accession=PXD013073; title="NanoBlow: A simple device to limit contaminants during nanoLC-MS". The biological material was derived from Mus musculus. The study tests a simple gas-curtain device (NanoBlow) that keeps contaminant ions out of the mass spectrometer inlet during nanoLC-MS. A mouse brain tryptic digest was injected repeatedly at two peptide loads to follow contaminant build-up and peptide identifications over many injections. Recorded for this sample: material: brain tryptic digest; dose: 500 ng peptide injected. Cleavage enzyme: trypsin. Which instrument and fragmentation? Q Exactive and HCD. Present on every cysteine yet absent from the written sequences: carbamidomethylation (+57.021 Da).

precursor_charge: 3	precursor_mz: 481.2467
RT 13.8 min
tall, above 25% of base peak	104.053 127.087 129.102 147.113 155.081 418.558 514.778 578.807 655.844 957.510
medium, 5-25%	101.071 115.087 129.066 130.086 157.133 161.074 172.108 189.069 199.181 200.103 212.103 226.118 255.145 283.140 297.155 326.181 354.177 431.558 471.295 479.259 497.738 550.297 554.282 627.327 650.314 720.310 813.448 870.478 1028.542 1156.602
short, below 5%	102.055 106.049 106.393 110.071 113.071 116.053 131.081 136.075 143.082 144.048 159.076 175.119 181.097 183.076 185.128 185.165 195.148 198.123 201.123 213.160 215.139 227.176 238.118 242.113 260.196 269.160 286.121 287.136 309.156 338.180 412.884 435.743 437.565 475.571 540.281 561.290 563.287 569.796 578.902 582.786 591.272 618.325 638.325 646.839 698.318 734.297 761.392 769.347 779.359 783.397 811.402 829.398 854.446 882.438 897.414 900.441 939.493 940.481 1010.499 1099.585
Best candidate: MGPGAASGGERPNLK 99%
PTMs: none | Elemental formula: C59H100N20O20S | Calculated mass: 1440.7143 Da | Intensity explained: 78% | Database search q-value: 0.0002 | From protein: Ras-related protein Rab-1B (Rab1b, Q9D1G1) | Location: 173-187 | Taxon: Mus musculus | Precursor neutral mass: 1440.718 Da | Stretches of unproven order: G8-R11, P12-N13
Explained peaks: 101.071 int GA-CO | 102.055 E immonium | 104.053 M immonium | 115.087 int AA-CO | 127.087 int GP-CO | 129.066 int GA | 129.102 y1-H2O+ | 130.086 y1-NH3+ | 131.081 int AS-CO | 143.082 int AA | 147.113 y1+ | 155.081 int GP | 159.076 int AS | 161.074 a2+ | 189.069 b2+ | 200.103 int GAA | 212.103 int PN | 226.118 int PGA | 260.196 y2+ | 283.140 int GPGA | 286.121 b3+ | 287.136 int GAAS | 297.155 int PGAA | 418.558 y13+++ | 435.743 y8++ | 437.565 y14+++ | 471.295 y4+ | 475.571 precursor-NH3+++ | 479.259 y9++ | 514.778 y10++ | 550.297 y11++ | 569.796 y12-H2O++ | 578.807 y12++ | 618.325 y13-H2O++ | 627.327 y13++ | 646.839 y14-H2O++ | 655.844 y14++ | 870.478 y8+ | 939.493 y9-H2O+ | 940.481 y9-NH3+ | 957.510 y9+ | 1028.542 y10+ | 1099.585 y11+ | 1156.602 y12+